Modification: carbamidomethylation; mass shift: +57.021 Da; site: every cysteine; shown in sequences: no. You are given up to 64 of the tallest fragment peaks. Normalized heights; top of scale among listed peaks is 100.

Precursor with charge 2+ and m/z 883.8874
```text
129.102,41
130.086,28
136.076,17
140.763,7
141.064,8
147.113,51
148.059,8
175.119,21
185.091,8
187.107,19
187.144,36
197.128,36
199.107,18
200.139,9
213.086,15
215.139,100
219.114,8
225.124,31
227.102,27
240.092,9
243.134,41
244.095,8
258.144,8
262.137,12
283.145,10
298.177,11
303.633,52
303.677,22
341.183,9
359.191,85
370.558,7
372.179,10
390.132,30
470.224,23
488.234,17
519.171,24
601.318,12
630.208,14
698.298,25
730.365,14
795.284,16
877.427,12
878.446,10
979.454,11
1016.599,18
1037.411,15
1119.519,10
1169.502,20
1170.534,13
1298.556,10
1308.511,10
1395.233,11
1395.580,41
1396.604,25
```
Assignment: ELEPEM(+31.99)EFEIEPDK
ID confidence: 0.90
Other contenders: none found
Modifications: dioxidation on M6 | Error: -0.1 ppm | Bonds covered: 11 of 13 | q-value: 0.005 | Species: Homo sapiens
Matched peaks:
147.11: y1
262.14: y2
359.19: y3
488.23: y4
601.32: y5
730.37: y6
877.43: y7
1169.50: y9
1298.56: y10
1395.58: y11
698.30: y11²⁺
243.13: b2
372.18: b3
1037.41: b8
129.10: y1-H2O
130.09: y1-NH3
341.18: y3-H2O
470.22: y4-H2O
225.12: b2-H2O
215.14: a2
185.09: internal PD-CO
199.11: internal EP-CO
213.09: internal PD
227.10: internal EP
390.13: internal PEM(+31.99)
519.17: internal EPEM(+31.99)
795.28: internal PEM(+31.99)EFE

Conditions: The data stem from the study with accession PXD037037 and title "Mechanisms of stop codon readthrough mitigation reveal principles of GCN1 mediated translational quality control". Species in the dataset: Caenorhabditis elegans and Homo sapiens. Cleaved with trypsin. Setup: Q Exactive HF, HCD.